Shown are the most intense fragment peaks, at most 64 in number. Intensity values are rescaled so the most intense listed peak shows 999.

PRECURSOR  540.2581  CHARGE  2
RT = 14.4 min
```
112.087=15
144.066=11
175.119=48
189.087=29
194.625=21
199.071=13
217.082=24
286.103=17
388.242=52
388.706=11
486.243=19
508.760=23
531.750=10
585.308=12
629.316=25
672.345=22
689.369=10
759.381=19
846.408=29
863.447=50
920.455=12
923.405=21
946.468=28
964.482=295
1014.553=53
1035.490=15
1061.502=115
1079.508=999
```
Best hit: DTSSSVDGRR
Assignment confidence: very high
Mods: none
Calculated monoisotopic mass: 1078.5003 Da
Mass error: +1.2 ppm
Intensity explained: 83%
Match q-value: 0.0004
Protein's organism: Homo sapiens
Residues the ladder does not order: S5-D7, G8-R9
Identified fragments: 112.087 = R-NH3 immonium, 175.119 = y1, 189.087 = a2, 199.071 = b2-H2O, 217.082 = b2, 286.103 = b3-H2O, 388.242 = y3, 388.706 = y7^2, 486.243 = y4-NH3, 531.750 = precursor-NH3^2, 585.308 = y5-NH3, 672.345 = y6-NH3, 689.369 = y6, 759.381 = y7-NH3, 846.408 = y8-NH3, 946.468 = y9-H2O, 964.482 = y9, 1079.508 = precursor

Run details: Sample from Homo sapiens. Conditions of this sample: extract: MHC class I immunoprecipitated peptides. The analysis was done without digesting the sample with a protease. The data come from orbitrap.